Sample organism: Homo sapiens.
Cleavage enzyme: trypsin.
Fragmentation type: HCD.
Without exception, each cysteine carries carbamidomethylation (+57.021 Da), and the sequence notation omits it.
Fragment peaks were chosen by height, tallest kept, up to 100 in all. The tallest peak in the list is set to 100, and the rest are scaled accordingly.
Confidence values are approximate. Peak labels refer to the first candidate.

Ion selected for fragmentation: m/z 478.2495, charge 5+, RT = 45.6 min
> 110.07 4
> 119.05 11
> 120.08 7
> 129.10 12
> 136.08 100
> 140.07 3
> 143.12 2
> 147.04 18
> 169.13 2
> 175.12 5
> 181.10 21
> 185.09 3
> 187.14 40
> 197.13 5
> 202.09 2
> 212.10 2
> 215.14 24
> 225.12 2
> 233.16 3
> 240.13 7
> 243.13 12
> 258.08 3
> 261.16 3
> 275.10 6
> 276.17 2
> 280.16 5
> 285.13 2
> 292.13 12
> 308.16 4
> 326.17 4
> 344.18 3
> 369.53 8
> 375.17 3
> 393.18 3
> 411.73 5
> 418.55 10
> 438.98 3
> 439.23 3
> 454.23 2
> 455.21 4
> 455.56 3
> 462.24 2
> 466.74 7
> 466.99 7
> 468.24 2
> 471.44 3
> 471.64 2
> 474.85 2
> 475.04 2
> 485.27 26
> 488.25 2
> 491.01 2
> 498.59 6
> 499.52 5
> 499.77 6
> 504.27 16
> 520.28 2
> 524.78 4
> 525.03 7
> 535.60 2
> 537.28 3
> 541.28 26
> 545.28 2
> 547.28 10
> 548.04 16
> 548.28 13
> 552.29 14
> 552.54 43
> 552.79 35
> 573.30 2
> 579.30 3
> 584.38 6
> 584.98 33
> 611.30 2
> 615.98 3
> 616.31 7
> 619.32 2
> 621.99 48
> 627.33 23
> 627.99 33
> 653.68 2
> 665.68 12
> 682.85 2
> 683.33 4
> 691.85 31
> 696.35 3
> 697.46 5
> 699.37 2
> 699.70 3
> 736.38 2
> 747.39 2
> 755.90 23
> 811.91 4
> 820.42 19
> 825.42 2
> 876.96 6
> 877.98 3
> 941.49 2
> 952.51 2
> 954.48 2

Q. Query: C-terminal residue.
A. Arginine, symbol R.

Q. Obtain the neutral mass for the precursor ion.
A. 2386.211 Da = 5 × (m/z − 1.00728).

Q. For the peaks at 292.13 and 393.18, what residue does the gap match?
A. Peak-to-peak difference 101.05; matches threonine (T), residue mass 101.05.

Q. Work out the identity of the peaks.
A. [(136.08, "imm(Y)"), (187.14, "internal TL-CO"), (627.99, "y14^3"), (584.98, "y13^3"), (691.85, "y10^2"), (485.27, "y7^2"), (215.14, "internal TL"), (755.90, "y11^2"), (627.33, "y9^2"), (820.42, "y12^2"), (504.27, "y11^3"), (665.68, "y15^3"), (292.13, "b2"), (243.13, "internal LE"), (547.28, "y12^3"), (418.55, "y9^3"), (369.53, "y8^3"), (120.08, "imm(F)"), (275.10, "b2-NH3"), (876.96, "y13^2"), (411.73, "y6^2"), (175.12, "y1"), (197.13, "internal TL-H2O"), (811.91, "y12-NH3^2"), (683.33, "y10-NH3^2"), (110.07, "imm(H)"), (326.17, "internal TLE-H2O"), (375.17, "b3-H2O"), (393.18, "b3"), (344.18, "internal TLE"), (475.04, "parent-NH3^5+i"), (285.13, "internal FH"), (682.85, "y10-H2O^2"), (747.39, "y11-NH3^2"), (545.28, "y8-NH3^2"), (474.85, "parent-NH3^5"), (276.17, "y2"), (225.12, "internal LE-H2O"), (488.25, "b4-H2O"), (699.37, "y16^3")]

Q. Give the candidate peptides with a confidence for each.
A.
1) YQTLELEKEFHFNRYLTR 0.99

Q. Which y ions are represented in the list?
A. y1, y2, y6, y7, y8, y9, y10, y11, y12, y13, y14, y15 and y16.